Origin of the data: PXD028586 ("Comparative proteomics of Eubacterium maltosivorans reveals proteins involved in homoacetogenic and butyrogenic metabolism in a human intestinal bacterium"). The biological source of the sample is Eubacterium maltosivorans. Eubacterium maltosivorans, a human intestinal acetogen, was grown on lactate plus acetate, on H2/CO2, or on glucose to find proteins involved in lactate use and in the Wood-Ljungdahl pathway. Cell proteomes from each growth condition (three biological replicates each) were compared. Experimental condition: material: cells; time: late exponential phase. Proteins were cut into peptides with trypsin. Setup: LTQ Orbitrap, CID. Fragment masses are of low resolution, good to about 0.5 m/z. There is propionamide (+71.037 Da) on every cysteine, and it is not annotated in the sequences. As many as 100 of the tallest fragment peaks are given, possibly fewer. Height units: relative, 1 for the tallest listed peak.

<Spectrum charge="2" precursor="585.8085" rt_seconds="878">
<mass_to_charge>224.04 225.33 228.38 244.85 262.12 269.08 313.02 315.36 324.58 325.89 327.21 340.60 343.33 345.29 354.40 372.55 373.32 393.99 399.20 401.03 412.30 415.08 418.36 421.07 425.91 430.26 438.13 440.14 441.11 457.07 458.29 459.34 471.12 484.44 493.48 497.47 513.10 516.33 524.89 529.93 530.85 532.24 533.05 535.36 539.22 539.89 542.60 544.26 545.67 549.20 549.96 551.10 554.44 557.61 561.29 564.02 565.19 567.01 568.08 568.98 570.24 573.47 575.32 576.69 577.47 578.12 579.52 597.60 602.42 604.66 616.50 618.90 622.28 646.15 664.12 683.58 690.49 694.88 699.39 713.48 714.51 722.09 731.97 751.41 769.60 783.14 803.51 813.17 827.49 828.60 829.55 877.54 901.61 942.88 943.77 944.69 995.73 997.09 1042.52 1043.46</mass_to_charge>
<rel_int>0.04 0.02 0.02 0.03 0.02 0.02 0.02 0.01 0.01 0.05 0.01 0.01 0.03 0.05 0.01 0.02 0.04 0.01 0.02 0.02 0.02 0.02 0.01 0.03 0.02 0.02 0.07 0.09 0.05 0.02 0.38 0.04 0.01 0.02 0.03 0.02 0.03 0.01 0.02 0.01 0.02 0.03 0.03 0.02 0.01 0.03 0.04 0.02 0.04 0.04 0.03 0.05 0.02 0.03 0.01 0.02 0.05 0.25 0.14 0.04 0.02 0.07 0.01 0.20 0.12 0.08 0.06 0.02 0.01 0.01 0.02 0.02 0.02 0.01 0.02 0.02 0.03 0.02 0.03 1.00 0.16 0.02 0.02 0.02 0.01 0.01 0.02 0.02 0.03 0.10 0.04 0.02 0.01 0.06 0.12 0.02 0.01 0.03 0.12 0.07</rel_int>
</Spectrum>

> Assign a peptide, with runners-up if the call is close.
KVDDPAAEVAR [near certain]

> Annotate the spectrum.
713.48 is y7, 458.29 is b4, 576.69 is precursor-H2O++, 714.51 is y7 iso1, 943.77 is y9, 1042.52 is y10, 828.60 is y8, 440.14 is b4-H2O, 1043.46 is y10 iso1, 345.29 is y3, 459.34 is b4 iso1, 829.55 is y8 iso1, 343.33 is b3, 944.69 is y9 iso1, 616.50 is y6